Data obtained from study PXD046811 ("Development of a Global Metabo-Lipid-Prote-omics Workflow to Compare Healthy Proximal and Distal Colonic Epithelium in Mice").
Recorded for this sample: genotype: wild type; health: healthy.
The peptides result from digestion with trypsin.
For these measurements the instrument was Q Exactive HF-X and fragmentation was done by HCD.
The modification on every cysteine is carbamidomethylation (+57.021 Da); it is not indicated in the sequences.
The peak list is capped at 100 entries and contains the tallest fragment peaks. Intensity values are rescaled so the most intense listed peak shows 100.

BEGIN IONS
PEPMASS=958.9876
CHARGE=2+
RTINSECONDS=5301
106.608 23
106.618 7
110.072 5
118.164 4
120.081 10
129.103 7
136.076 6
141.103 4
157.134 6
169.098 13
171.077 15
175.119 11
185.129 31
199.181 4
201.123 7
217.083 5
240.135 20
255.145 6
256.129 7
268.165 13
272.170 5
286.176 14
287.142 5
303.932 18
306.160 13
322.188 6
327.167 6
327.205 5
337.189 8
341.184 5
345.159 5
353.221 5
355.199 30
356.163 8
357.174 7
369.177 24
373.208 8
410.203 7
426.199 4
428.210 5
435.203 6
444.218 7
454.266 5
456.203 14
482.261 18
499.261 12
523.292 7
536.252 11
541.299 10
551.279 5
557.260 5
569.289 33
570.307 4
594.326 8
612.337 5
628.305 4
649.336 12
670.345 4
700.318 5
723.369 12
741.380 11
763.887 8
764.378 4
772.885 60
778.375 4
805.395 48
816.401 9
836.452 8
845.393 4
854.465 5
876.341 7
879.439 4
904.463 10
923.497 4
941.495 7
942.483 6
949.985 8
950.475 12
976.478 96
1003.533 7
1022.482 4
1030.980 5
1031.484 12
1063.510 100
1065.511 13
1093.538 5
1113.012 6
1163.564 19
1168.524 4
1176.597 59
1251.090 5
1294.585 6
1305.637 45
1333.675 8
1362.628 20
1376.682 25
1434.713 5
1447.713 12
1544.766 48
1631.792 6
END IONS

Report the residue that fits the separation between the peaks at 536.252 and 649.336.
Delta = 113.084; match: leucine or isoleucine (L/I) (residue mass 113.084).

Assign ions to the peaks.
175.119 (y1+ +R), 306.160 (y2+ +M), 435.203 (y3+ +E), 536.252 (y4+ +T), 649.336 (y5+ +L), 778.375 (y6+ +E), 976.478 (y8+ +PT), 1063.510 (y9+ +S), 1176.597 (y10+ +L), 1305.637 (y11+ +E), 1376.682 (y12+ +A), 1447.713 (y13+ +A), 1544.766 (y14+ +P), 772.885 (y14++), 1631.792 (y15+ +S), 816.401 (y15++), 185.129 (b2+ +IA), 286.176 (b3+ +T), 373.208 (b4+ +S), 541.299 (b6+ +PA), 612.337 (b7+ +A), 741.380 (b8+ +E), 854.465 (b9+ +L), 941.495 (b10+ +S), 763.887 (y14-H2O++), 764.378 (y14-NH3++), 268.165 (b3-H2O+), 355.199 (b4-H2O+), 523.292 (b6-H2O+), 594.326 (b7-H2O+), 723.369 (b8-H2O+), 836.452 (b9-H2O+), 157.134 (a2+), 949.985 (prec-H2O++), 950.475 (prec-NH3++), 141.103 (int PA-CO), 169.098 (int PA), 201.123 (int LS), 240.135 (int PAA), 256.129 (int SPA), 327.167 (int SPAA), 369.177 (int PAAE), 482.261 (int PAAEL)

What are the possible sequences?
IATSPAAELSPTELTEMR (near certain, 99%)

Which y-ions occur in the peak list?
y1, y2, y3, y4, y5, y6, y8, y9, y10, y11, y12, y13, y14 and y15.

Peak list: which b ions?
b2, b3, b4, b6, b7, b8, b9 and b10.

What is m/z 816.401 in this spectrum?
The signal at m/z 816.401 corresponds to y15++, namely the last 15 residues (SPAAELSPTELTEMR), charge 2+.